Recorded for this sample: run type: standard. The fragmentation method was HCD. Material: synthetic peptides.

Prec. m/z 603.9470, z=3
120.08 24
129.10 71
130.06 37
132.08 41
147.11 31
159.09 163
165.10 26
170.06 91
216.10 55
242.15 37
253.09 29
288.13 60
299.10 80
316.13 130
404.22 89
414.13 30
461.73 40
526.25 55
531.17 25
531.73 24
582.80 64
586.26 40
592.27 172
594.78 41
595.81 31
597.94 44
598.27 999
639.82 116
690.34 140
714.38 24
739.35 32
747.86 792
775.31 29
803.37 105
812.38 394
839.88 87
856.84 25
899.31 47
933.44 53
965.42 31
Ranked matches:
- WEDTNIEDQHRNPR	secure
Modifications: none; Monoisotopic mass: 1808.8190 Da; Matched intensity: 73%; Backbone bonds with an ion: 8 of 13; Precursor neutral mass: 1808.819 Da
Ion assignments:
159.09	immonium W
288.13	a2
316.13	b2
404.22	y6++
461.73	y7++
526.25	y8++
582.80	y9++
597.94	precursor-H2O+++
598.27	precursor-NH3+++
639.82	y10++
690.34	y11++
739.35	y12-NH3++
747.86	y12++
803.37	y13-H2O++
812.38	y13++